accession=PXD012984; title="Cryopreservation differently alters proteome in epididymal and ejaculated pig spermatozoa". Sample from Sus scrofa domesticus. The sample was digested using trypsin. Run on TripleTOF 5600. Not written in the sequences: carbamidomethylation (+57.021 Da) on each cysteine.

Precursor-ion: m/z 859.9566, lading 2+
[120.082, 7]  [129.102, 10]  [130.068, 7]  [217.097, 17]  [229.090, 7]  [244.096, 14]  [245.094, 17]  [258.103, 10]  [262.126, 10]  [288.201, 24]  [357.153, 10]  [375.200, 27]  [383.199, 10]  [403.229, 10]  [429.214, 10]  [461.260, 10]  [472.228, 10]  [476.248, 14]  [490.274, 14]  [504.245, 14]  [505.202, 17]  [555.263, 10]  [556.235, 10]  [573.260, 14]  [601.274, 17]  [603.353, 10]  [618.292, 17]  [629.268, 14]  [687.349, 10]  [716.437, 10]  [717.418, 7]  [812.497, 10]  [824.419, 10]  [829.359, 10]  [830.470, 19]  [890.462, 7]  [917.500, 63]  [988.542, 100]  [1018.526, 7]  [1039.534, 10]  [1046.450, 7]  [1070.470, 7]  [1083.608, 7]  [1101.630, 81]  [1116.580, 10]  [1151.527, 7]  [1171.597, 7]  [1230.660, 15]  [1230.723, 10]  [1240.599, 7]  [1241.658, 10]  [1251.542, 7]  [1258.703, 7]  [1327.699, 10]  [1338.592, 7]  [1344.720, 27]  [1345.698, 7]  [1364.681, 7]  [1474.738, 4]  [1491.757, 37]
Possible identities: {"INFNEIASNIISDIR": "99%"}
PTMs: none
Monoisotopic mass: 1717.8999 Da
Error: -0.7 ppm
Explained intensity: 57%
Cleavages seen: 11 of 14
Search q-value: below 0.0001
Residues the ladder does not order: I1-N2, I11-S12, I14-R15
Marked peaks: imm(F) at 120.082; y2 at 288.201; b3 at 375.200; y3 at 403.229; b4-NH3 at 472.228; internal-FNEI at 504.245; internal-NFNE at 505.202; y5 at 603.353; b5 at 618.292; y6 at 716.437; y7 at 830.470; y8 at 917.500; y9 at 988.542; y10-H2O at 1083.608; y10 at 1101.630; b10 at 1116.580; y11 at 1230.660; y12-NH3 at 1327.699; y12 at 1344.720; y13-NH3 at 1474.738; y13 at 1491.757